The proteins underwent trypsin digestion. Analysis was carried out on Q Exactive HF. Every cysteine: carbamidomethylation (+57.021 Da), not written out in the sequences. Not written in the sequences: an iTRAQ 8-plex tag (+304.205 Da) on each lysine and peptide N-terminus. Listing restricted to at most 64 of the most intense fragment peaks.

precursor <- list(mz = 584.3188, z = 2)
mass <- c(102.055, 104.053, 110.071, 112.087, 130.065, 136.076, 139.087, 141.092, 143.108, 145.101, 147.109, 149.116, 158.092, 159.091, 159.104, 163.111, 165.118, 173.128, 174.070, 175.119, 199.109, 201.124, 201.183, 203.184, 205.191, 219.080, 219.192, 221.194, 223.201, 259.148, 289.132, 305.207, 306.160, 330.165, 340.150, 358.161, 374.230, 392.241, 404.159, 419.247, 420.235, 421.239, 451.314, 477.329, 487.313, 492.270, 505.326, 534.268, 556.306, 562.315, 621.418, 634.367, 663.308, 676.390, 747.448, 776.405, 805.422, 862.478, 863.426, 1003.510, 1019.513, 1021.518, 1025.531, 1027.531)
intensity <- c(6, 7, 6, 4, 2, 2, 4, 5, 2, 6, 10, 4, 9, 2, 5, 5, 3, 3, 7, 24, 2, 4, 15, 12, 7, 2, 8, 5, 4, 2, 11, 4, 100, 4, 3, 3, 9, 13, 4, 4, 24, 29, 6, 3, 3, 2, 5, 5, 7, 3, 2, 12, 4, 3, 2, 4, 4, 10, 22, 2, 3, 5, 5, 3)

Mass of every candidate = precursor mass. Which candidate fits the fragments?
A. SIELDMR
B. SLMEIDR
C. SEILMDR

Choice A (SIELDMR).

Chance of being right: 98%
Fragment annotation:
| m/z | ion |
|---|---|
| 102.06 | imm(E) |
| 104.05 | imm(M) |
| 112.09 | imm(R-NH3) |
| 158.09 | y1-NH3 |
| 175.12 | y1 |
| 289.13 | y2-NH3 |
| 306.16 | y2 |
| 340.15 | int. ELD-H2O |
| 358.16 | int. ELD |
| 392.24 | b1 |
| 404.16 | y3-NH3 |
| 477.33 | a2 |
| 487.31 | b2-H2O |
| 505.33 | b2 |
| 534.27 | y4 |
| 634.37 | b3 |
| 663.31 | y5 |
| 747.45 | b4 |
| 776.41 | y6 |
| 862.48 | b5 |